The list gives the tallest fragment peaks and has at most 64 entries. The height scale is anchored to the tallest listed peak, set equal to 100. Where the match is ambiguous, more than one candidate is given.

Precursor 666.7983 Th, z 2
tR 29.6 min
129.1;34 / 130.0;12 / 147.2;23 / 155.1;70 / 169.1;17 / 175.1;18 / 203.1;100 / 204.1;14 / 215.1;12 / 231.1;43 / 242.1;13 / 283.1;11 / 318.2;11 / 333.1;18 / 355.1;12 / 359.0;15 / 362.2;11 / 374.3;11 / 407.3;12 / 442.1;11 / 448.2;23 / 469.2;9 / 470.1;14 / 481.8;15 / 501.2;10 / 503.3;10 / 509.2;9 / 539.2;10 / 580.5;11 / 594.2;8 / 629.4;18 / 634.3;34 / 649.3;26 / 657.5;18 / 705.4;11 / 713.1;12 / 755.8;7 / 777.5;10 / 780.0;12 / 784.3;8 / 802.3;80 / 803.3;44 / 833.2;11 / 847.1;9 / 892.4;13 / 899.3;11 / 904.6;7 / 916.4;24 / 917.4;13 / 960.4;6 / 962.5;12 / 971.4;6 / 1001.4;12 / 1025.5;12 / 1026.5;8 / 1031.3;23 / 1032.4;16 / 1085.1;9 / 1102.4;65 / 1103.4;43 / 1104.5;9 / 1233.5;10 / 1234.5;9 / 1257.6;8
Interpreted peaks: y1-H2O (129.1) | y1 (147.2) | a2 (203.1) | b2 (231.1) | y3 (333.1) | y4 (448.2) | y5 (634.3) | y6 (705.4) | y7-H2O (784.3) | y7 (802.3) | y7 isotope (803.3) | y8-NH3 (899.3) | y8 (916.4) | y8 isotope (917.4) | y9 (1031.3) | y9 isotope (1032.4) | y10 (1102.4) | y10 isotope (1103.4) | y11 (1233.5) | y11 isotope (1234.5)
Matches:
1. VMADNPAWDGEK, very high, 99%
Elemental formula: C57H85N15O20S; Calculated monoisotopic mass: 1331.5816 Da; Error: +0.3 ppm; Explained intensity: 52%

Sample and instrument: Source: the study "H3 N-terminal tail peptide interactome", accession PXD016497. The biological material was derived from Xenopus laevis. Sample details: material: egg extract; extract: biotinylated H3.3 N-terminal tail peptide pull-down, streptavidin beads. Digestion enzyme: trypsin. Fragmentation was carried out by HCD, with Orbitrap Fusion as the instrument. Low-resolution MS/MS; allow 0.5 m/z on fragment masses.